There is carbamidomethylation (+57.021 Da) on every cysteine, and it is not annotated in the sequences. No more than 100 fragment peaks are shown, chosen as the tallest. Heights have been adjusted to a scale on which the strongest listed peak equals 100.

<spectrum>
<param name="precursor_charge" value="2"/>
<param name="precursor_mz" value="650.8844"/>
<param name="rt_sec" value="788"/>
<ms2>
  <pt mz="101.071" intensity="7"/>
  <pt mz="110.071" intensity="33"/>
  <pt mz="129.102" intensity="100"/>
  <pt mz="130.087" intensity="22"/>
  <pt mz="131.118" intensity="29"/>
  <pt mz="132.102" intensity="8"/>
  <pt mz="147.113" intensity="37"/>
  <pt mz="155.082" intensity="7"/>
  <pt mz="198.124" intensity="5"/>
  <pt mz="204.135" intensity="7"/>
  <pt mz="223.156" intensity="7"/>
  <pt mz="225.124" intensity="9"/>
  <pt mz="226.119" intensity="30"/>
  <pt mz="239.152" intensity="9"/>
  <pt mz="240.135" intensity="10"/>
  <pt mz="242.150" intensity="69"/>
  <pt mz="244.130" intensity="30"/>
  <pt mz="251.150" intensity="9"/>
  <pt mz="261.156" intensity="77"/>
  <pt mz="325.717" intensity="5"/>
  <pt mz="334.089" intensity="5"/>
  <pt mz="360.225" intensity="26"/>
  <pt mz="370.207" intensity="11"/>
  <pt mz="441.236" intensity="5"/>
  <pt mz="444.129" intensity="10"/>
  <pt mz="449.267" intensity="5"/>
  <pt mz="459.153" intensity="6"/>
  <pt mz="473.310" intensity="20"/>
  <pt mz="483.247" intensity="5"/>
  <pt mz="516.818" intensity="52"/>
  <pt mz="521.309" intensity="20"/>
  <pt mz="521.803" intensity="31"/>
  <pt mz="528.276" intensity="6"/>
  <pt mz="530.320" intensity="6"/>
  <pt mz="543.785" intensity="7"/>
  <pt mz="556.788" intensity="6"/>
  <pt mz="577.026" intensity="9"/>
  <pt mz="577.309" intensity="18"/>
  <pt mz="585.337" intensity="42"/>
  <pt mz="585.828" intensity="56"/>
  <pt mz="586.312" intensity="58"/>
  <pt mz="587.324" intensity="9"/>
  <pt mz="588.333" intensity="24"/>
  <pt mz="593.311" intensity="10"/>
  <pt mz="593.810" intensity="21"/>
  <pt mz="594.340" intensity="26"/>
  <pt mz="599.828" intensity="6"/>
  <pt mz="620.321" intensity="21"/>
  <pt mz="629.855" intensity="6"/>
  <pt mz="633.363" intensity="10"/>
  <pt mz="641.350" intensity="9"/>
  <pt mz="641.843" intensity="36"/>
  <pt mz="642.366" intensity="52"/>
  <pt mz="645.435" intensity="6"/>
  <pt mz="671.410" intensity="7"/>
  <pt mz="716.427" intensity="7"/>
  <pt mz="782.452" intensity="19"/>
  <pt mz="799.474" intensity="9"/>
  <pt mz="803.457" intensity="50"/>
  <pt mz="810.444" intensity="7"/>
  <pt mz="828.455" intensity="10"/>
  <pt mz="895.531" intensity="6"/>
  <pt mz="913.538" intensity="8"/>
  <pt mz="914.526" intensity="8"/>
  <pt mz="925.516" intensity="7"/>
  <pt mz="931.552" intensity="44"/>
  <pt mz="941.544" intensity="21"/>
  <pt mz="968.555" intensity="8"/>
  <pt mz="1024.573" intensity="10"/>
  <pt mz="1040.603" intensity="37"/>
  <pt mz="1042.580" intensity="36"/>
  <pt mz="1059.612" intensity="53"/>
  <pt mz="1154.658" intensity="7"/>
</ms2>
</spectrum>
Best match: IQQKSKDIVNK, near certain
Mods: none
Chemical formula: C56H101N17O18
Error: +2.5 ppm
Share of listed intensity explained: 63%
Bond coverage: 10 of 10
Source protein: Kinesin-like protein KIF11 (KIF11, P52732)
Location: 754-764
Protein's organism: Homo sapiens
Residues whose order the peaks leave open: none
What each peak is: immonium Q (101.07); y1-H2O (129.10); y1-NH3 (130.09); y1 (147.11); b2-NH3 (225.12); b2 (242.15); y2-NH3 (244.13); y2 (261.16); y3 (360.23); b3 (370.21); y4 (473.31); y9-H2O++ (521.31); y9-NH3++ (521.80); y9++ (530.32); b5 (585.34); y10-NH3++ (585.83); y5 (588.33); y10++ (594.34); parent-NH3++ (642.37); y6 (716.43); y7 (803.46); b7-H2O (810.44); b7 (828.46); y8-H2O (913.54); y8-NH3 (914.53); y8 (931.55); b8 (941.54); b9 (1040.60); y9-NH3 (1042.58); y9 (1059.61); b10 (1154.66)

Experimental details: The origin of the sample is Homo sapiens. Sample conditions: strain: SUP-B15; material: cells; extract: HLA class I bound peptides (immunoprecipitation); method: Q Exactive. Method used for fragmentation: HCD.